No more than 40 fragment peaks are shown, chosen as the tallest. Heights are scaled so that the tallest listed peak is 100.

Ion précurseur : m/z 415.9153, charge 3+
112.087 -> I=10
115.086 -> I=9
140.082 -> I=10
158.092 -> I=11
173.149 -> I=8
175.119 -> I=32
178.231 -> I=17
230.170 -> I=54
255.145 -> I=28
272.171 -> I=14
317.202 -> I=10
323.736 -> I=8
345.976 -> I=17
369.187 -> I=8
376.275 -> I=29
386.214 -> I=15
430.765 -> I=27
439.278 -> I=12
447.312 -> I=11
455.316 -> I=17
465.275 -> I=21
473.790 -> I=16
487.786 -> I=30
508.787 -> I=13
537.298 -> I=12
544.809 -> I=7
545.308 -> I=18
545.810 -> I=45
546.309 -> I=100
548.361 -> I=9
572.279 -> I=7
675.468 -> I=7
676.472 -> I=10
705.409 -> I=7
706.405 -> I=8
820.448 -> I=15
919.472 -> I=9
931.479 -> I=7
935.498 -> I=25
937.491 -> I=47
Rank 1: (+229.16)-SK(+229.16)GENPR 0.99
Molecular formula: C47[13C]8H94N14[15N]2O16; Theoretical neutral mass: 1244.7243 Da; Error: -0.2 ppm; Intensity explained: 35%; Backbone bonds with an ion: 5 of 6; From protein: Zinc finger protein 474 (Zfp474, A0A0G2JYF2); Residues: 185-191; Organism: Rattus norvegicus; Neutral mass: 1244.724 Da; Residues the ladder does not order: G3-E4
Identified fragments: y1+ +R (175.119), y2+ +P (272.171), y3+ +N (386.214), y5+ +GE (572.279), y6++ +K(+229.16) (465.275), b1+ +(+229.16)-S (317.202), b4++ +K(+229.16)GE (430.765), b5++ +N (487.786), y1-NH3+ (158.092), y2-NH3+ (255.145), y3-NH3+ (369.187), imm R-NH3 (112.087), tag ion (230.170)

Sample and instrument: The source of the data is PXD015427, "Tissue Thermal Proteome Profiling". This one is from Rattus norvegicus. Enzyme: trypsin. Instrument: Q Exactive; fragmentation: HCD.